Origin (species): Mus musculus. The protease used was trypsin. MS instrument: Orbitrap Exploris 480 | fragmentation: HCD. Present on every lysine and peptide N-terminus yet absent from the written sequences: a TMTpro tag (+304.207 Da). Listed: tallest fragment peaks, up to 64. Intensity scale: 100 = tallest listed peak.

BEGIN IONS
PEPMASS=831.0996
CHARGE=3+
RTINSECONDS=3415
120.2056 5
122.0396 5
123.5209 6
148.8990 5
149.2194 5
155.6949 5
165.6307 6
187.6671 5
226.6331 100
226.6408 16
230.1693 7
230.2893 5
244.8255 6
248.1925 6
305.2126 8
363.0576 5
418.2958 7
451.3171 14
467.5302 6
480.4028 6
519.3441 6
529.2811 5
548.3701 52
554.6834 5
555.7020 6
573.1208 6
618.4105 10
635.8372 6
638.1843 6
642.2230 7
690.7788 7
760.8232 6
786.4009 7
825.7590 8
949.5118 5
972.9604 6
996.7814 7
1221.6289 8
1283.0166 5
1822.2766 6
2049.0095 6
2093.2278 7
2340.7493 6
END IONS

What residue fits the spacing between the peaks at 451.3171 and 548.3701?
The gap comes to 97.0530. The residue that fits is proline (P), residue mass 97.0528.

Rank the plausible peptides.
LTVSEDGSQVNHQEDPK
Confidence: confident, 99%

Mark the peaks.
* 305.2126 = intact tag
* 418.2958 = b1
* 451.3171 = y1
* 519.3441 = b2
* 529.2811 = y6^2
* 548.3701 = y2
* 618.4105 = b3
* 635.8372 = y8^2
* 786.4009 = b12^2
* 949.5118 = b6
* 1221.6289 = b9

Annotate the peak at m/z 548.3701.
The signal at m/z 548.3701 is annotated y2: the last 2 residues (PK), charge 1+.

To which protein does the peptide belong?
Probable RNA polymerase II nuclear localization protein SLC7A6OS (Slc7a6os, Q7TPE5), residues 173 to 189.

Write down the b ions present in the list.
b1, b2, b3, b6, b9 and b12.

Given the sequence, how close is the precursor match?
From the calculated m/z, 831.1022, an error of -3.1 ppm follows.